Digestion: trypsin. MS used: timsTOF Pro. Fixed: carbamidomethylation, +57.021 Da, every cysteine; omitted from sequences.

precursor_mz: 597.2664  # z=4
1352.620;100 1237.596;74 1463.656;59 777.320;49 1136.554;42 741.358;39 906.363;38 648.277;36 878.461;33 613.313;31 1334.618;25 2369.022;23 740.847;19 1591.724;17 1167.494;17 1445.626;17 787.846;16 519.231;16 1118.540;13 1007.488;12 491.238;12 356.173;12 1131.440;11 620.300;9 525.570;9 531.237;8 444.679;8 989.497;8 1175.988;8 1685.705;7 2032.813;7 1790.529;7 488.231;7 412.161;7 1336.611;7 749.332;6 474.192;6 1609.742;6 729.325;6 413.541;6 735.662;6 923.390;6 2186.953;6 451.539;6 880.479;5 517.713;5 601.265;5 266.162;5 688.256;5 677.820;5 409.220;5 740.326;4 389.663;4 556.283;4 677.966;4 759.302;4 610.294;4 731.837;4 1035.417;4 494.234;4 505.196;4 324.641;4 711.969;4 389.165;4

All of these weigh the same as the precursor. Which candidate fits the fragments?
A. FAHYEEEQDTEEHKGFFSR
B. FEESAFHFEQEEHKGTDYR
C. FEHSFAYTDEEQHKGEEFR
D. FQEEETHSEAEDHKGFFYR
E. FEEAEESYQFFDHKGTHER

It is A, FAHYEEEQDTEEHKGFFSR.

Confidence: 0.99
Peaks accounted for: {"409.220": "y3", "556.283": "y4", "613.313": "y5", "878.461": "y7", "1007.488": "y8", "1136.554": "y9", "1237.596": "y10", "1352.620": "y11", "451.539": "y11³⁺", "740.847": "y12²⁺", "494.234": "y12³⁺", "1609.742": "y13", "356.173": "b3", "519.231": "b4", "648.277": "b5", "324.641": "b5²⁺", "777.320": "b6", "389.165": "b6²⁺", "906.363": "b7", "517.713": "b8²⁺", "989.497": "y8-H2O", "1118.540": "y9-H2O", "610.294": "y10-H2O²⁺", "1334.618": "y11-H2O", "1463.656": "y12-NH3", "731.837": "y12-H2O²⁺", "1591.724": "y13-H2O", "759.302": "b6-H2O", "444.679": "b7-H2O²⁺", "1131.440": "b9-H2O", "491.238": "a4", "266.162": "internal HK"}